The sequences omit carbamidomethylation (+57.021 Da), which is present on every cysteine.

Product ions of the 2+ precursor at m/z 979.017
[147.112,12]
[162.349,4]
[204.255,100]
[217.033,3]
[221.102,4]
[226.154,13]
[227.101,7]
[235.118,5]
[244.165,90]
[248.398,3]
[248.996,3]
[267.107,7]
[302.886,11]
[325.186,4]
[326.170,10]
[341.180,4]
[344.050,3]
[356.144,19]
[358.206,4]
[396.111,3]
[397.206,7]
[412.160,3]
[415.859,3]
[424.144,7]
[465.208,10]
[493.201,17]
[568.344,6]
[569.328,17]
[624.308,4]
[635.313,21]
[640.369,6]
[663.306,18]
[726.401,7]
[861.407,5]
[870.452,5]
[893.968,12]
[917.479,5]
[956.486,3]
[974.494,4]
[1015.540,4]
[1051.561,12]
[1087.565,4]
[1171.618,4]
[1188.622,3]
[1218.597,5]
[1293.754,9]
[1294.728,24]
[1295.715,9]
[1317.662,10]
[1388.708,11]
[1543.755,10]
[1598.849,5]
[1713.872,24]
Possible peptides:
1) VAPEEHPTLLTEAPLN(deam)PK - 0.90
Mods: deamidation on N16
Share of listed intensity explained: 62%
Backbone bonds with an ion: 12 of 17
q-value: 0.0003
Precursor neutral mass: 1956.019 Da
Residues whose order the peaks leave open: V1-A2, P3-E4, E5-H6, P7-T8, P14-L15
What each peak is:
  147.112 y1
  226.154 y2-H2O
  227.101 internal-PE
  235.118 internal-HP
  244.165 y2
  267.107 internal-EH
  326.170 internal-PLN(deam)
  341.180 y3-H2O
  356.144 internal-PEE
  397.206 b4
  465.208 internal-EHPT
  493.201 internal-PEEH
  569.328 y5
  635.313 a6
  640.369 y6
  663.306 b6
  861.407 b8
  870.452 y8
  893.968 y16++
  956.486 b9-H2O
  974.494 b9
  1087.565 b10
  1188.622 b11
  1294.728 y12
  1317.662 b12
  1388.708 b13
  1598.849 b15
  1713.872 b16

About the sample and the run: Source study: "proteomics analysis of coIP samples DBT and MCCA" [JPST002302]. Species: Mus musculus. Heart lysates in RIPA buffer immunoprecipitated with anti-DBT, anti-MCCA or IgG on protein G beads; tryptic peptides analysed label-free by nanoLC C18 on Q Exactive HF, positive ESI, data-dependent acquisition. The protease used was trypsin. Fragmentation = HCD.